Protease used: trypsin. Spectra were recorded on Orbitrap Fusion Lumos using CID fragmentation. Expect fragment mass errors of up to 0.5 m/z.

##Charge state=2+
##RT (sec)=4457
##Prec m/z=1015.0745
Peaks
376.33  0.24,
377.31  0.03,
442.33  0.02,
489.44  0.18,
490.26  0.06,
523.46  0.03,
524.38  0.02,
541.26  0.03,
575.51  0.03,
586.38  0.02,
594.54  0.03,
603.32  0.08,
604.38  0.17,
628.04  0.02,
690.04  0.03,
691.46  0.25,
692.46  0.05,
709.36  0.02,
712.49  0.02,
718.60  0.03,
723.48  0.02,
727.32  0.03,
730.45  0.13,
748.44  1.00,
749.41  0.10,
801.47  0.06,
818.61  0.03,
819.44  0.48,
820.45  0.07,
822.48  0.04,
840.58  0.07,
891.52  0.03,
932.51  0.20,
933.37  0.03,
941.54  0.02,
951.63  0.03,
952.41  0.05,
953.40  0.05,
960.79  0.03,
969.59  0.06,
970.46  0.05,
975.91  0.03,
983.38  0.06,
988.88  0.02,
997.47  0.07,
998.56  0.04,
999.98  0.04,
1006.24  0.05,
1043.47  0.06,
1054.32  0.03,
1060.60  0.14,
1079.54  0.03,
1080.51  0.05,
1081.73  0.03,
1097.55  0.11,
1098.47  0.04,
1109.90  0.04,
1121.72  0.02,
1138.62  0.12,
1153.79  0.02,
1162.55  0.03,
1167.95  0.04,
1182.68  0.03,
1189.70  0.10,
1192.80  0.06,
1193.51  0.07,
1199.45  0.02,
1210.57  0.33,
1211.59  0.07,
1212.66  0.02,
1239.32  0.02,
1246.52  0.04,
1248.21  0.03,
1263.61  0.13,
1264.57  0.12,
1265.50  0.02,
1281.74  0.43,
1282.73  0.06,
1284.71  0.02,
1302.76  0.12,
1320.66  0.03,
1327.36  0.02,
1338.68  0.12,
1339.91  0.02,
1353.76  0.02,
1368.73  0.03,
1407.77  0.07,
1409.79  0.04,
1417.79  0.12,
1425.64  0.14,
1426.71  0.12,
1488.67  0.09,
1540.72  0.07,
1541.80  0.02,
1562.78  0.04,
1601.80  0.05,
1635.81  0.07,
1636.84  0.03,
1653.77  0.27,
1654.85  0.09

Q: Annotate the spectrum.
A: {"376.33": "y1 +K[TMT6plex]", "489.44": "y2 +L", "604.38": "y3 +D", "691.46": "y4 +S", "748.44": "y5 +G", "819.44": "y6 +A", "932.51": "y7 +L", "1060.60": "y8 +Q", "1189.70": "y9 +E", "1302.76": "y10 +L", "1417.79": "y11 +D", "1488.67": "y12 +A", "1601.80": "y13 +L", "541.26": "b5", "727.32": "b7 +AD", "840.58": "b8 +L", "969.59": "b9 +E", "1097.55": "b10 +Q", "1210.57": "b11 +L", "1281.74": "b12 +A", "1338.68": "b13 +G", "1425.64": "b14 +S", "1540.72": "b15 +D", "1653.77": "b16 +L", "730.45": "y5-H2O", "1284.71": "y10-H2O", "822.48": "b8-H2O", "952.41": "b9-NH3", "1079.54": "b10-H2O", "1080.51": "b10-NH3", "1263.61": "b12-H2O", "1320.66": "b13-H2O", "1407.77": "b14-H2O", "1635.81": "b16-H2O", "941.54": "a9", "1182.68": "a11", "377.31": "y1 M+1", "490.26": "y2 M+1", "692.46": "y4 M+1", "749.41": "y5 M+1", "820.45": "y6 M+1", "933.37": "y7 M+1", "1098.47": "b10 M+1", "1211.59": "b11 M+1", "1264.57": "b12-H2O M+1", "1282.73": "b12 M+1", "1426.71": "b14 M+1", "1541.80": "b15 M+1", "1654.85": "b16 M+1"}

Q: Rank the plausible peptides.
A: VNLTLADLEQLAGSDLK[TMT6plex] (99%)

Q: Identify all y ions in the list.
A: y1, y2, y3, y4, y5, y6, y7, y8, y9, y10, y11, y12 and y13.

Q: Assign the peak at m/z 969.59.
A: The peak at m/z 969.59 comes from b9, that is, the first 9 residues (VNLTLADLE), charge 1+.

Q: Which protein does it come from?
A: Nucleolar protein 8 (NOL8, Q76FK4), residues 484 to 500.